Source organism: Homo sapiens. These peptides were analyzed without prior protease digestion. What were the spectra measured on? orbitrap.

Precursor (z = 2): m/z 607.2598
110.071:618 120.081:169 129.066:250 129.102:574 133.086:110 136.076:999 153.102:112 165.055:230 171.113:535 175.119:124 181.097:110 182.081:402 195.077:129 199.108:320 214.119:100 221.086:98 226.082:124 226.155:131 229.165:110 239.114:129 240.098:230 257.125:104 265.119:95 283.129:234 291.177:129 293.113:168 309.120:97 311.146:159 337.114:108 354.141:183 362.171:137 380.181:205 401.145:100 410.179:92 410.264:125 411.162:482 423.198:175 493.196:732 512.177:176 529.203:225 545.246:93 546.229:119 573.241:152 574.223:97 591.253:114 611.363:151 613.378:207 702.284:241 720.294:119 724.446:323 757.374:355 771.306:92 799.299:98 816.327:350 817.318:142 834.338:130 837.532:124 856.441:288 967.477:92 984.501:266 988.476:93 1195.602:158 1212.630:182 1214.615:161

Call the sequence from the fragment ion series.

Given a precursor m/z of 607.2598 and a charge of 2+, the neutral mass equals 1212.505 Da.

With water plus a proton (19.018) as the starting point, the y ladder from the C-terminus reads:
y1 182.081: +163.063 = Y
y2 283.129: +101.048 = T
y3 380.181: +97.052 = P
Delta (MH+ - last y): 833.33 = a gap, left open

b series, N-terminal residue first, counted from a proton (1.007):
b2 257.125: +256.118 = a gap consistent with Q + Q
b? 591.253: +334.128 = a gap, left open
b? 720.294: +129.041 = E
b? 834.338: +114.044 = N
Last b -> MH+ - H2O (whole peptide): 361.16 = a gap, left open

Partial sequence: <gap 256.118><gap 334.128>ENPTY.

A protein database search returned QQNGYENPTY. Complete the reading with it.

QQ accounts for the 256.118 gap (calc. 256.117).
NGY accounts for the 334.128 gap (calc. 334.128).
Total: 1212.505 Da calculated, 1212.505 Da from the precursor.

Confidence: firm
What each peak is: {"136.08": "immonium Y", "182.08": "y1", "239.11": "b2-18", "240.10": "b2-17", "257.13": "b2", "265.12": "y2-18", "283.13": "y2", "354.14": "b3-17", "362.17": "y3-18", "380.18": "y3", "410.18": "b4-18", "411.16": "b4-17", "573.24": "b5-18", "574.22": "b5-17", "591.25": "b5", "702.28": "b6-18", "720.29": "b6", "816.33": "b7-18", "817.32": "b7-17", "834.34": "b7"}